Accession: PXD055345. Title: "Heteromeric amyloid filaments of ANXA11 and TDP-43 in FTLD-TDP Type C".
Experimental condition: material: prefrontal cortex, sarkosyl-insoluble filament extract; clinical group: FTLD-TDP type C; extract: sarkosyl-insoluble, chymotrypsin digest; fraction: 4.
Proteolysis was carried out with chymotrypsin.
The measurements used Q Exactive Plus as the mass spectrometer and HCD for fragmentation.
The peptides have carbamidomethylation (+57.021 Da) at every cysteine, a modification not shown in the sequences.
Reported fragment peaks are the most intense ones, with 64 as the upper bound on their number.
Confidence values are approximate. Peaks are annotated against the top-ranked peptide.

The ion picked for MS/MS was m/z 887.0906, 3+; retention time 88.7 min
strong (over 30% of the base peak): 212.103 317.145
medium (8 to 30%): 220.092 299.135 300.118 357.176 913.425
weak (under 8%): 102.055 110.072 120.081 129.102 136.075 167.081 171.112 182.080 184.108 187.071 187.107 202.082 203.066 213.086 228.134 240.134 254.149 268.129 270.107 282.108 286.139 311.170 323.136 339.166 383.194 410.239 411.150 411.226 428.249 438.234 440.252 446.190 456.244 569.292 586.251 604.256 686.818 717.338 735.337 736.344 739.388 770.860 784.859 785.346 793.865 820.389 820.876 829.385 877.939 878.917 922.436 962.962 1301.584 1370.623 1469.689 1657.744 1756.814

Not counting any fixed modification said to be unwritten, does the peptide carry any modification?
No, nothing to report.

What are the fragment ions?
  220.09 y(2)
  317.15 y(3)
  446.19 y(4)
  604.26 y(6)
  717.34 y(7)
  187.07 b(2)
  286.14 b(3)
  357.18 b(4)
  456.24 b(5)
  793.87 b(15)²⁺
  1657.74 b(16)
  829.39 b(16)²⁺
  1756.81 b(17)
  878.92 b(17)²⁺
  922.44 b(18)²⁺
  202.08 y(2)-H2O
  203.07 y(2)-NH3
  299.14 y(3)-H2O
  300.12 y(3)-NH3
  586.25 y(6)-H2O
  268.13 b(3)-H2O
  339.17 b(4)-H2O
  438.23 b(5)-H2O
  784.86 b(15)-H2O²⁺
  785.35 b(15)-NH3²⁺
  820.88 b(16)-NH3²⁺
  913.43 b(18)-H2O²⁺
  962.96 b(19)-H2O²⁺
  102.06 a(1)
  428.25 a(5)
  171.11 int VA
  184.11 int PN-CO
  187.11 int VS
  212.10 int PN
  228.13 int GVA

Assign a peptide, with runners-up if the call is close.
EGVAVNDCIESGRQAAVSVLGTEPNS 99%

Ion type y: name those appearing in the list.
y2, y3, y4, y6 and y7.

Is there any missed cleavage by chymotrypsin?
The sequence shows 1: after L20.

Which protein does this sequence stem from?
Protoporphyrinogen oxidase (PPOX, P50336), residues 452 to 477.

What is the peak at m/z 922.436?
You are looking at b(18)²⁺ at m/z 922.436, which corresponds to the first 18 residues (EGVAVNDCIESGRQAAVS), charge 2+.